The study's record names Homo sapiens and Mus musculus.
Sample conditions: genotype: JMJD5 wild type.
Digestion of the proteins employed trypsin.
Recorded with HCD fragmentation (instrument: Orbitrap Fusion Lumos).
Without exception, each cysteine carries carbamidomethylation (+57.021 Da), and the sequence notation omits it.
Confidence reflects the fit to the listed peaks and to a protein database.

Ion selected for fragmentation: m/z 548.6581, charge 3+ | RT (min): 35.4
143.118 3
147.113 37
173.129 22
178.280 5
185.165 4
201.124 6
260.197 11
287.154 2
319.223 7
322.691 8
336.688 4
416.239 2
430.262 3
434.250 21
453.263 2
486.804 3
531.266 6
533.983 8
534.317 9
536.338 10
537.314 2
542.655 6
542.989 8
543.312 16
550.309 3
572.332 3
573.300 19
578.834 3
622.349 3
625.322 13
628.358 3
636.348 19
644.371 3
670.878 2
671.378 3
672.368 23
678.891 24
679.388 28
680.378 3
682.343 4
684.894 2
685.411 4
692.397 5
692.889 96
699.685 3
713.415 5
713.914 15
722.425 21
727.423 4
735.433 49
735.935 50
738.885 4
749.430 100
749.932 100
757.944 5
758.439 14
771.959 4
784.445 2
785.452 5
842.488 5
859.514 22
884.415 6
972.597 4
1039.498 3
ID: TVTRDVIGSRWLIK - 0.99
PTMs: none
Calculated monoisotopic mass: 1642.9519 Da
Precursor mass error: +0.4 ppm
Explained intensity: 63%
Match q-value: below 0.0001
Protein match: Small ribosomal subunit protein uS9m (MRPS9, P82933)
Taxon: Homo sapiens
Assigned peaks: 147.113 is y1, 260.197 is y2, 859.514 is y7, 430.262 is y7++, 972.597 is y8, 486.804 is y8++, 536.338 is y9++, 722.425 is y12++, 771.959 is y13++, 201.124 is b2, 573.300 is b5, 287.154 is b5++, 672.368 is b6, 336.688 is b6++, 785.452 is b7, 543.312 is b10++, 636.348 is b11++, 692.889 is b12++, 749.430 is b13++, 713.415 is y12-H2O++, 713.914 is y12-NH3++, 173.129 is a2, 644.371 is a6, 542.655 is prec-H2O+++, 542.989 is prec-NH3+++, 749.932 is b13++ iso1